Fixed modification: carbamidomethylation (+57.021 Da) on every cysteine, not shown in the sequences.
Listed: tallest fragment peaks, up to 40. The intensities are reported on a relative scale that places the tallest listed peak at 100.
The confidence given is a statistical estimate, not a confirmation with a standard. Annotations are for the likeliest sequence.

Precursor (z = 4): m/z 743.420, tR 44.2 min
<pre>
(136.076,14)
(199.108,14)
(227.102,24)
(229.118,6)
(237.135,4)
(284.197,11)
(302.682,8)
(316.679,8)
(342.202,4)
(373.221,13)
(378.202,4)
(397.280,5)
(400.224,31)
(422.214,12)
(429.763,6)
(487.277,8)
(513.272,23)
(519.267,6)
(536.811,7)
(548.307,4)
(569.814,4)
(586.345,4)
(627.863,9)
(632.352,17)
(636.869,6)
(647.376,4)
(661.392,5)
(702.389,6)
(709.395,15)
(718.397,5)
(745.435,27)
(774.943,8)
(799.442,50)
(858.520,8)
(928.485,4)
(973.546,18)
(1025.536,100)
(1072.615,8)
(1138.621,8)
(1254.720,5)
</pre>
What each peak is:
immonium Y 136.076
int. PE-CO 199.108
int. PE 227.102
int. ID 229.118
b2 237.135
int. LVA 284.197
b6 2+ 316.679
int. LID 342.202
b7 2+ 373.221
int. TYL 378.202
int. LVAL 397.280
y7 2+ 400.224
b4 422.214
b8 2+ 429.763
b9 2+ 487.277
y9 2+ 513.272
b5 519.267
b10 2+ 536.811
y10 2+ 569.814
b11 2+ 586.345
b12-H2O 2+ 627.863
b6 632.352
b12 2+ 636.869
y6 702.389
b13-H2O 2+ 709.395
b13 2+ 718.397
b7 745.435
b14 2+ 774.943
y7 799.442
b8 858.520
y8 928.485
b9 973.546
y9 1025.536
b10 1072.615
y10 1138.621
b12-H2O 1254.720
Match: VHANPLLIDVVTYLVALIPEPSAQQLR with an M+1 precursor
Est. probability: 90%
Modifications: none
Molecular formula: C137H225N35O38
Calculated mass: 2968.6750 Da
Order not fixed by the main ion series: V1-H2, A3-N4, V15-L17, S22-R27

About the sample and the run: Sample: Homo sapiens. Experimental condition: material: blood plasma; clinical group: obesity; extract: undepleted plasma digest. The proteins had been digested by trypsin. The data were collected using HCD fragmentation.